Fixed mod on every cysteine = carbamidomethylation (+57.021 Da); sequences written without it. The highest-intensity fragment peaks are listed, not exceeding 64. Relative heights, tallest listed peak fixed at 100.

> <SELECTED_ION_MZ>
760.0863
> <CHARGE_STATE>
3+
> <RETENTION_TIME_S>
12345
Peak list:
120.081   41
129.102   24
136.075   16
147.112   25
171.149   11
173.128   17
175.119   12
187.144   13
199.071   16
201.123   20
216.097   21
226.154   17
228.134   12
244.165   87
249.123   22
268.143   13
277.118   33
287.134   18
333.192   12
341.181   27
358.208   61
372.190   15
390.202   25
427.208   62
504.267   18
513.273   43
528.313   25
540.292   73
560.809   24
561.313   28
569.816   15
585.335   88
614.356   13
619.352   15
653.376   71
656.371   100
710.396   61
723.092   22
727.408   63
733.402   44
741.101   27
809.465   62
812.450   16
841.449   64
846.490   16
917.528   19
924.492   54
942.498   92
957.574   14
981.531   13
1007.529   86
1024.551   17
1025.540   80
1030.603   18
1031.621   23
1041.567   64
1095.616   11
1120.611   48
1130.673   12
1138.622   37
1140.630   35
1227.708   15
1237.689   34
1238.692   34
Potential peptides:
1. (carb)-VFHLLGVDTLVVTNAAGGLNPK | 99%
Theoretical neutral mass: 2277.2481 Da; Error: -4.8 ppm; Matched intensity: 80%; Bonds covered: 18 of 21; From protein: Purine nucleoside phosphorylase (PNP, P00491); Location: 102-123; Protein's organism: Homo sapiens; Precursor neutral mass: 2277.237 Da; Order not shown by the fragments: V1-H3, G18-L19
Fragment matches: immonium F = 120.08, y1-H2O = 129.10, y1 = 147.11, int VT-CO = 173.13, int VT = 201.12, int TN = 216.10, y2-H2O = 226.15, int LN = 228.13, y2 = 244.17, int TNA = 287.13, y3-NH3 = 341.18, y3 = 358.21, b3 = 427.21, b9-H2O^2 = 504.27, b9^2 = 513.27, y5 = 528.31, b4 = 540.29, b10-H2O^2 = 560.81, b10-H2O^2 iso1 = 561.31, b10^2 = 569.82, y6 = 585.34, b11^2 = 619.35, b5 = 653.38, y7 = 656.37, b6 = 710.40, y8 = 727.41, b7 = 809.47, y9 = 841.45, y19-H2O^2 = 917.53, b8 = 924.49, y10 = 942.50, b9-H2O = 1007.53, b9 = 1025.54, y11 = 1041.57, b10-H2O = 1120.61, b10 = 1138.62, y12 = 1140.63, b11 = 1237.69, b11 iso1 = 1238.69

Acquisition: In terms of species, the sample is from Homo sapiens. Experimental condition: run type: fraction series; strain: HEK293; material: cells; dose: 250 µg peptide; fraction: 04. Enzyme used for proteolysis: trypsin. The fragments were produced by HCD.